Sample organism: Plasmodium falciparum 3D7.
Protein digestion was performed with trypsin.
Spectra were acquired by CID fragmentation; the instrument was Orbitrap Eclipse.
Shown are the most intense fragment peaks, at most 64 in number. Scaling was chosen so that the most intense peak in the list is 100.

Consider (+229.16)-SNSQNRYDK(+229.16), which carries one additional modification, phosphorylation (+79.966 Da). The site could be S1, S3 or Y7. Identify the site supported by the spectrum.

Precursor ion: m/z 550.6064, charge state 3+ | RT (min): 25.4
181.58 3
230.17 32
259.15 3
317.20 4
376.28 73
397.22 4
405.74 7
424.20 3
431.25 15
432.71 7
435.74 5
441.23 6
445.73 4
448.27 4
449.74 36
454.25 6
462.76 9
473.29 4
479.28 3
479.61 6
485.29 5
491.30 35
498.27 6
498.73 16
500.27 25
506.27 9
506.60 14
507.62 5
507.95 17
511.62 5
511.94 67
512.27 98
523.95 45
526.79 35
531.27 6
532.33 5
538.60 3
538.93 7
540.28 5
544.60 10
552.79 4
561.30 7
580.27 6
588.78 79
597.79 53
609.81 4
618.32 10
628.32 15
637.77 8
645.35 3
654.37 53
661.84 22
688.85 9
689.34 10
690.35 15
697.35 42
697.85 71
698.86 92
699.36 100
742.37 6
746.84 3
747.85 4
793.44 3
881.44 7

Localization to S3 is in line with b1 at 317.20 and b2 at 431.25; localization to S1 is not. S3 fits b6++ at 498.73, y6++ at 526.79 and y3 at 654.37; the alternative, Y7, fails to. Modification site S3, peptide (+229.16)-SNS(+79.97)QNRYDK(+229.16).

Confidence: 0.99
Assigned peaks: whole tag at 230.17, b1 at 317.20, y1 at 376.28, y4-NH3++ at 397.22, y4++ at 405.74, b2 at 431.25, b6-H3PO4++ at 449.74, y5-NH3++ at 454.25, y5++ at 462.76, y2-H2O at 473.29, y2 at 491.30, b6++ at 498.73, b3-H3PO4 at 500.27, y6++ at 526.79, b7-H3PO4++ at 531.27, p-H2O+++ at 544.60, y7-H3PO4++ at 561.30, b8-H3PO4++ at 588.78, y8-H3PO4++ at 618.32, b4-H3PO4 at 628.32, b8++ at 637.77, y3 at 654.37, b5-H3PO4 at 742.37, y4-NH3 at 793.44